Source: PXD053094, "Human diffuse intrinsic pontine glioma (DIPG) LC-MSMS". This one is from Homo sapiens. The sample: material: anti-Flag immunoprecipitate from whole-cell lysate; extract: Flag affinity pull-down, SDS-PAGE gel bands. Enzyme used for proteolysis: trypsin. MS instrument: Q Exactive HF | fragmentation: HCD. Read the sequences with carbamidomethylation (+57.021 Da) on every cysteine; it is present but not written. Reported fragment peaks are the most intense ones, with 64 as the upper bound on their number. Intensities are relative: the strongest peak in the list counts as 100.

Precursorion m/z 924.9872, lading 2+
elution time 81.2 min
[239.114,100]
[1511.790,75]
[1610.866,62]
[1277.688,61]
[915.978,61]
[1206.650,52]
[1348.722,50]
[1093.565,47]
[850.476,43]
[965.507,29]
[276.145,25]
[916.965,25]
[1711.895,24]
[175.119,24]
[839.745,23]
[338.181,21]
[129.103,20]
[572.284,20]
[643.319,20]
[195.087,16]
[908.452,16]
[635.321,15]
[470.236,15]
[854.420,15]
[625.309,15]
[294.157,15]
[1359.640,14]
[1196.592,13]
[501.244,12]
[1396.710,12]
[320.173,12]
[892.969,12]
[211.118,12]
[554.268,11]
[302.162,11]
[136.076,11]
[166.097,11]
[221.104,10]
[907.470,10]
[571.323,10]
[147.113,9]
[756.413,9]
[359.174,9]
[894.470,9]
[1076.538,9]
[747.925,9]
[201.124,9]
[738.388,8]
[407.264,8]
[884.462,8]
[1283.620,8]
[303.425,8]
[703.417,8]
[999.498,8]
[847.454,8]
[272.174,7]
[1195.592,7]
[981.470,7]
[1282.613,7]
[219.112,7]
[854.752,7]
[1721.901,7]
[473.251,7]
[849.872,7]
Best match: HTVYAALQDFSQVTLR (0.99)
Modified residues: none; Molecular formula: C83H129N23O25; Theoretical neutral mass: 1847.9530 Da; Error: +3.7 ppm; Cleavages seen: 11 of 15; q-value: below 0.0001; Source protein: Cytoplasmic FMR1-interacting protein 1 (CYFIP1, Q7L576); Organism: Homo sapiens; Residues the ladder does not order: S11-L15
Peak labels:
y(1) 175.119
y(6) 703.417
y(7) 850.476
y(8) 965.507
y(9) 1093.565
y(10) 1206.650
y(11) 1277.688
y(12) 1348.722
y(13) 1511.790
y(14) 1610.866
y(15) 1711.895
b(2) 239.114
b(3) 338.181
b(4) 501.244
b(5) 572.284
b(6) 643.319
b(7) 756.413
b(8) 884.462
b(9) 999.498
y(9)-NH3 1076.538
y(15)-H2O^2 847.454
b(2)-H2O 221.104
b(3)-H2O 320.173
b(5)-H2O 554.268
b(6)-H2O 625.309
b(7)-H2O 738.388
b(9)-H2O 981.470
a(2) 211.118
a(4) 473.251
prec-H2O^2 915.978
internal-TV 201.124
Y immonium 136.076